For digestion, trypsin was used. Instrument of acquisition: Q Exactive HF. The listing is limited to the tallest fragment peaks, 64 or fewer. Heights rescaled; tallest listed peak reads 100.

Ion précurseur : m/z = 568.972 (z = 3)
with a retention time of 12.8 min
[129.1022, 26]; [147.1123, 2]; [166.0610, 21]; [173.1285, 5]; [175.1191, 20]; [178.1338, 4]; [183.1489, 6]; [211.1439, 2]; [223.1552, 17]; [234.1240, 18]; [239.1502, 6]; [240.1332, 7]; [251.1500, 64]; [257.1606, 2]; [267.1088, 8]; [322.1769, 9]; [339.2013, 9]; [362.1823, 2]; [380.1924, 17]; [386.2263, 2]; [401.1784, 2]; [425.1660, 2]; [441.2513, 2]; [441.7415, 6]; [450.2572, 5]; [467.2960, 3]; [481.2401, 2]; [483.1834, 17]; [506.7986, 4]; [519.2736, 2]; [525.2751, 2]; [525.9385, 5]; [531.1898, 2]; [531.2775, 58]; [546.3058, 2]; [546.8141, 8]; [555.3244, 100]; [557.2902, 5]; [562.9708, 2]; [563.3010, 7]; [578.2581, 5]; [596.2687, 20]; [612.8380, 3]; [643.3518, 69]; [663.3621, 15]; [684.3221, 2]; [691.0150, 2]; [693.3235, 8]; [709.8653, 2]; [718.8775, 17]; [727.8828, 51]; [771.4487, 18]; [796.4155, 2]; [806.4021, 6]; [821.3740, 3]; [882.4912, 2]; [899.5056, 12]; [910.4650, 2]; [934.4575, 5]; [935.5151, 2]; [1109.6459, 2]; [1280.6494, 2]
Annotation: y1 +R 175.1191, y4 +KQD 546.3058, y5 +P 643.3518, y5 2+ 322.1769, y6 +K 771.4487, y6 2+ 386.2263, y7 +Q 899.5056, y7 2+ 450.2572, y8 2+ +L 506.7986, y9 +P 1109.6459, y9 2+ 555.3244, y10 2+ +D 612.8380, y11 2+ +T 663.3621, y12 2+ +E 727.8828, y13 2+ +H 796.4155, y13 3+ 531.2775, b2 +LH 251.1500, b3 +E 380.1924, b4 +T 481.2401, b5 +D 596.2687, b6 +P 693.3235, b7 +L 806.4021, b8 +Q 934.4575, y3-NH3 401.1784, y7-H2O 2+ 441.2513, y7-NH3 2+ 441.7415, y9-NH3 2+ 546.8141, y12-H2O 2+ 718.8775, b3-H2O 362.1823, b5-H2O 578.2581, a2 223.1552, parent-H2O 3+ 562.9708, parent-NH3 3+ 563.3010, int PL-CO 183.1489, int PL 211.1439, int QK 257.1606, int HE 267.1088, int PLQ 339.2013, int PLQK 467.2960, int HETD 483.1834
What it could be:
#1 LHETDPLQKPKQDR [99%]
Chemical formula: C73H121N23O24; Calculated monoisotopic mass: 1703.8955 Da; Intensity explained: 83%; Bonds covered: 11 of 13; Order not fixed by the main ion series: K11-D13